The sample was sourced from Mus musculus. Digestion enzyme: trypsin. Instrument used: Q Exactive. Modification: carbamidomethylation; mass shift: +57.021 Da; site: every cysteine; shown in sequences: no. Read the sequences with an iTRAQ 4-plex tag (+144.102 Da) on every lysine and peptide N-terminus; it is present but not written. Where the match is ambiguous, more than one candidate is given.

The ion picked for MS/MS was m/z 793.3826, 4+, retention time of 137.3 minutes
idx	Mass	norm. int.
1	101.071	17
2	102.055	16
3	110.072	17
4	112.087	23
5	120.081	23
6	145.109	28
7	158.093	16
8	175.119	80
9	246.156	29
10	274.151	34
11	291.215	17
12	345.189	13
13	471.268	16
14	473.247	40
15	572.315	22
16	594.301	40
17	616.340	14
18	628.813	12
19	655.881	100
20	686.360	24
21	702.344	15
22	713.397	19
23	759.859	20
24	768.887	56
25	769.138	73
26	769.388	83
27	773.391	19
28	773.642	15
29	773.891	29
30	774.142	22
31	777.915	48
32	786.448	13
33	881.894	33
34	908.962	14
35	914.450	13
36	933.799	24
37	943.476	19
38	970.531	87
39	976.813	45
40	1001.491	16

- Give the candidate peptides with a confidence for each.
  EAQVNVRMDS[Phospho]FDEDLARPSGLLAQER
Chance of being right: 99%

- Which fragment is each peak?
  {"101.071": "imm(Q)", "102.055": "imm(E)", "112.087": "imm(R-NH3)", "120.081": "imm(F)", "145.109": "whole tag", "158.093": "y1-NH3", "175.119": "y1", "246.156": "a1", "274.151": "b1", "345.189": "b2", "471.268": "b7^2", "473.247": "b3", "572.315": "b4", "594.301": "b9^2", "616.340": "y5", "628.813": "b10-H3PO4^2", "655.881": "y12^2", "686.360": "b5", "702.344": "b11-H3PO4^2", "713.397": "y13^2", "759.859": "b12-H3PO4^2", "768.887": "p-H3PO4^4", "769.138": "p-H3PO4^4 13C", "769.388": "p-H3PO4^4 13C2", "777.915": "y14^2", "786.448": "y7", "881.894": "b14-H3PO4^2", "908.962": "y16^2", "943.476": "y17-H3PO4^2", "970.531": "y9"}

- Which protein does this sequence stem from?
  Thyroid hormone receptor-associated protein 3 (Thrap3, Q569Z6), residues 563 to 588.

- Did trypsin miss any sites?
  1 found, after R7.

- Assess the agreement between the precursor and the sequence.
  We calculate m/z 793.3819, so the error is +0.9 ppm.